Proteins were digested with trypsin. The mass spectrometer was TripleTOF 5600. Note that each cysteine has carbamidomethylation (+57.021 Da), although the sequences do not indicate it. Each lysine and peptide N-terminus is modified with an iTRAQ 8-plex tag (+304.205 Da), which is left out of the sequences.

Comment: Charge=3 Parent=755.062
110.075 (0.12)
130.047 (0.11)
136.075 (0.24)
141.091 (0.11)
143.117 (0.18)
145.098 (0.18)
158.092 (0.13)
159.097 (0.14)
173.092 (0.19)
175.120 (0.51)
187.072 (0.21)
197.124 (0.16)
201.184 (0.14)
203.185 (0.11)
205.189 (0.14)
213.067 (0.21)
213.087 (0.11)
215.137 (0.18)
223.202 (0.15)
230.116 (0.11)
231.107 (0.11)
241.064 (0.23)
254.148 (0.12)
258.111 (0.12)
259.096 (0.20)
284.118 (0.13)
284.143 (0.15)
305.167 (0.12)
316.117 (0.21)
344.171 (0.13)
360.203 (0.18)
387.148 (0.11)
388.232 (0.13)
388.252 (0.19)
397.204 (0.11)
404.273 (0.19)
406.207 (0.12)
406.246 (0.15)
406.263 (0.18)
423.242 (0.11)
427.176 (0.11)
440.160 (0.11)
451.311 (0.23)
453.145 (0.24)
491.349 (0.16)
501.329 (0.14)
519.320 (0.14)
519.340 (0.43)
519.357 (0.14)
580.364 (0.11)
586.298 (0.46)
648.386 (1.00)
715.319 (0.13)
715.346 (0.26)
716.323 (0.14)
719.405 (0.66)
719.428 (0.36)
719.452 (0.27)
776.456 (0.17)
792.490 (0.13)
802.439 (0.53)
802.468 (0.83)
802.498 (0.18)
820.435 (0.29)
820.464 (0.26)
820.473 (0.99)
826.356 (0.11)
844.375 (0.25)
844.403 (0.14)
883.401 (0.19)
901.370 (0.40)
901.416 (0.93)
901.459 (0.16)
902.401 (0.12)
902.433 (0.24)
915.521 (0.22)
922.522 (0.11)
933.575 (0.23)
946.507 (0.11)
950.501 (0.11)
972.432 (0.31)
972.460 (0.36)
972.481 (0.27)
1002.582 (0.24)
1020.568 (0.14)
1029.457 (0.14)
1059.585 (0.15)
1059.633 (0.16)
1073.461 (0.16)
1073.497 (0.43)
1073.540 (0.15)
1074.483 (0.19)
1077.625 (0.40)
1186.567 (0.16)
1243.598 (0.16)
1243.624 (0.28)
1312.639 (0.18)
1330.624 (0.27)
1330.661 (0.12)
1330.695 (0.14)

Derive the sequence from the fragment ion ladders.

A precursor at m/z 755.062 with charge 3+ means a neutral mass of 2262.164 Da.

y ladder from the C-terminus, baseline water + proton = 19.018:
y1 175.120: +156.102 = R
y3 423.242: +248.122 = a gap (could be F + T, in either order)
y4 586.298: +163.056 = Y
y5 715.346: +129.048 = E
y6 844.375: +129.029 = E
y7 901.416: +57.041 = G
y9 1073.497: +172.081 = a gap (could be A + T, in either order)
y10 1186.567: +113.070 = L/I
y11 1243.598: +57.031 = G
y12 1330.624: +87.026 = S
End of the y ladder to MH+: 932.55 = unidentified residues

b ions, from the N-terminus, starting at a proton (1.007):
b1 406.263: +405.256 = T with the terminal +304.21
b2 519.340: +113.077 = L/I
b3 648.386: +129.046 = E
b4 719.428: +71.042 = A
b5 820.473: +101.045 = T
b 1077.625: +257.152 = a gap (could be R + T, in either order)

Between the cleavages of b 820.473 and y 1330.624, by the precursor mass: 113.08 = L/I

Sequence with mass gaps: TLEATLSGL(172.081 Da)GEEY(248.122 Da)R. L is written for L/I.

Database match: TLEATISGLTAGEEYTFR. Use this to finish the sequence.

172.081 = TA (calculated 172.085)
248.122 = TF (calculated 248.116)
Whole peptide: calculated 2262.169 Da, measured 2262.164.

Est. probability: 99%
Peak annotations:
immonium Y	136.075
internal-AT-CO	145.098
y1-NH3	158.092
internal-AT	173.092
y1	175.120
internal-GE	187.072
internal-TAG	230.116
internal-AGE	258.111
y2-NH3	305.167
internal-GEE	316.117
y3-NH3	406.207
b1	406.263
y3	423.242
a2	491.349
b2-H2O	501.329
b2	519.340
y4	586.298
b3	648.386
y5	715.346
b4	719.428
b5-H2O	802.468
b5	820.473
y6	844.375
y7-H2O	883.401
y7	901.416
y8	972.432
b7-H2O	1002.582
b7	1020.568
b8-H2O	1059.585
y9	1073.497
b8	1077.625
y10	1186.567
y11	1243.598
y12-H2O	1312.639
y12	1330.624